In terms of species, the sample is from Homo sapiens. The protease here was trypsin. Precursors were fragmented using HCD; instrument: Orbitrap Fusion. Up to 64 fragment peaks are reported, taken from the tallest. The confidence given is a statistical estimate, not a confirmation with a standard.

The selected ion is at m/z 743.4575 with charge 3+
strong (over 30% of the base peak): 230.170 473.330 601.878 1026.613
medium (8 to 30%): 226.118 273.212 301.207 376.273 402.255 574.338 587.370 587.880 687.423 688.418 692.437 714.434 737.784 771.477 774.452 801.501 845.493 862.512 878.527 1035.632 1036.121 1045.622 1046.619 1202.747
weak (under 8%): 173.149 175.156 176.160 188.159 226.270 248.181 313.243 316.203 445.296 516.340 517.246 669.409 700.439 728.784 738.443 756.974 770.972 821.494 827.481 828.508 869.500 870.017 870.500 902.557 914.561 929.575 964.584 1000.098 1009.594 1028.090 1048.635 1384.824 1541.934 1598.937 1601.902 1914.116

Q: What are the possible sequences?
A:
- (+229.16)-ATATISAK(+229.16)PQITNPK(+229.16), very strong

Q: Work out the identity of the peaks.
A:
internal PQ 226.118
tag ion 230.170
a1 273.212
b1 301.207
y1 376.273
b2 402.255
a3 445.296
y2 473.330
b4 574.338
y3 587.370
b8++ 601.878
b5-H2O 669.409
b5 687.423
y4 688.418
y8++ 692.437
b10++ 714.434
p-NH3+++ 737.784
b11++ 770.972
y10++ 771.477
b6 774.452
y5 801.501
b12++ 821.494
b7-H2O 827.481
b7 845.493
b13-NH3++ 870.017
b13++ 878.527
y14++ 964.584
y7-NH3 1009.594
y7 1026.613
b8 1202.747
y10 1541.934

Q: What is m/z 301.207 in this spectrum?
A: The m/z 301.207 peak is b1, meaning the first residue (A), charge 1+.